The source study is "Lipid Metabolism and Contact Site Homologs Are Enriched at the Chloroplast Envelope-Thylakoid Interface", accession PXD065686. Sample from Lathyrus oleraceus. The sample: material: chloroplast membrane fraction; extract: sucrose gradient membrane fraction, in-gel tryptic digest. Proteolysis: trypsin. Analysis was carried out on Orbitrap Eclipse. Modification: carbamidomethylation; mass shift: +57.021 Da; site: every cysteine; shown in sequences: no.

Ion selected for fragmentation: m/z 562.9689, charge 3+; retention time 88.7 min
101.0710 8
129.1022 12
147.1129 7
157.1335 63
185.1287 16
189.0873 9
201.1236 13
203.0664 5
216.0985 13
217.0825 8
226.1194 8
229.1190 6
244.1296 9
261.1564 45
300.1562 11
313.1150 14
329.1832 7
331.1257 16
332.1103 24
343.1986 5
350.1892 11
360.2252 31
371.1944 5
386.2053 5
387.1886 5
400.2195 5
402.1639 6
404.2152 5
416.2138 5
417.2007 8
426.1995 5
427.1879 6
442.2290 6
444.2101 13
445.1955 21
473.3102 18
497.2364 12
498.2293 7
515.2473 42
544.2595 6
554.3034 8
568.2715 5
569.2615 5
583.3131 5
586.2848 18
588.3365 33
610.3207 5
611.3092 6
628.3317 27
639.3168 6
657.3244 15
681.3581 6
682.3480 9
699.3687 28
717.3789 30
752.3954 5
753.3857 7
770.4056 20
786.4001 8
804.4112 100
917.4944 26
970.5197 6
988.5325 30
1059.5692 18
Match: ALDSQIAALSQ[+0.9840]DIVNK (prob. 99%)
PTMs: deamidation on Q11
Molecular formula: C72H123N19O27
Theoretical neutral mass: 1685.8836 Da
Cleavages seen: 14 of 15
Organism: Pisum sativum
Observed mass: 1685.885 Da
Assignments:
- y7, 804.4112
- a2, 157.1335
- y2, 261.1564
- b5, 515.2473
- y5, 588.3365
- y3, 360.2252
- y9, 988.5325
- y6, 717.3789
- b7, 699.3687
- b6, 628.3317
- y8, 917.4944
- SQ[+0.9840]D internal, 332.1103
- LSQ[+0.9840]D internal, 445.1955
- b8, 770.4056
- y10, 1059.5692
- y4, 473.3102
- DSQ internal, 331.1257
- b2, 185.1287
- DSQ-H2O internal, 313.1150
- LDSQ internal, 444.2101
- SQ internal, 216.0985
- LS internal, 201.1236
- y1-H2O, 129.1022
- b5-H2O, 497.2364
- y6-H2O 2+, 350.1892
- b3, 300.1562
- y2-NH3, 244.1296
- SQ[+0.9840]-CO internal, 189.0873
- b7-NH3, 682.3480
- y7-H2O, 786.4001
- imm(Q), 101.0710
- SQ[+0.9840] internal, 217.0825
- b8-NH3, 753.3857
- SQI internal, 329.1832
- y1, 147.1129
- LD internal, 229.1190
- b6-NH3, 611.3092
- DIVN internal, 442.2290
- b10, 970.5197
- b7-H2O, 681.3581
- b8-H2O, 752.3954
- b6-H2O, 610.3207
- DS internal, 203.0664
- b4, 387.1886
- SQIA internal, 400.2195
- y3-NH3, 343.1986